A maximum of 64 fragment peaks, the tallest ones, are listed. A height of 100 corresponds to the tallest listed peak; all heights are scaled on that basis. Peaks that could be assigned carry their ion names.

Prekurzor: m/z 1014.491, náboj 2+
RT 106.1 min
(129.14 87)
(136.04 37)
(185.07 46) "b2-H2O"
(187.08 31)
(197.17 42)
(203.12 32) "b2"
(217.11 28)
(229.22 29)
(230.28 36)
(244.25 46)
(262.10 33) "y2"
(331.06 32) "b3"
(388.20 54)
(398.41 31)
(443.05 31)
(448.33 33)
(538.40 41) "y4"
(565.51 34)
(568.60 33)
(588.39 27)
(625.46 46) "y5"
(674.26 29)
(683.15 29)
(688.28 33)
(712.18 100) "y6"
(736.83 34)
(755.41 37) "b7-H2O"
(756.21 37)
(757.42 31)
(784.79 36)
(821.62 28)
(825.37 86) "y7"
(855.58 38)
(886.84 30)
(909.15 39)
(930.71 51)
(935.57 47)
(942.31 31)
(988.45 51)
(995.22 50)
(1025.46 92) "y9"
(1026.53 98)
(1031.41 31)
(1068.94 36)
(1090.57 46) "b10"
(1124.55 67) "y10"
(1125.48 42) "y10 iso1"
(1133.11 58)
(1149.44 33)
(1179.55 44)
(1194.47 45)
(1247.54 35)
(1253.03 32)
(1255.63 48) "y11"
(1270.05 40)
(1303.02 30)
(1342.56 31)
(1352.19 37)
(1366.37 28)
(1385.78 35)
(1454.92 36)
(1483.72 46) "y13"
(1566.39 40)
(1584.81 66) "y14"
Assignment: SDQLTNNMVSILSSFESR (0.99)
Explained intensity: 32%
Bond coverage: 13 of 17
Protein match: Exocyst complex component 7 (exoc7.L, A0A8J0TIL3)
Protein positions: 35-52
Precursor neutral mass: 2026.967 Da

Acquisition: Taxon: Xenopus laevis. Experimental condition: material: egg extract; extract: biotinylated H3.3 N-terminal tail peptide pull-down, streptavidin beads. Digestion of the proteins employed trypsin. Fragmentation was carried out by HCD, with Orbitrap Fusion as the instrument. Fragments were measured at unit resolution, so match them within 0.5 m/z.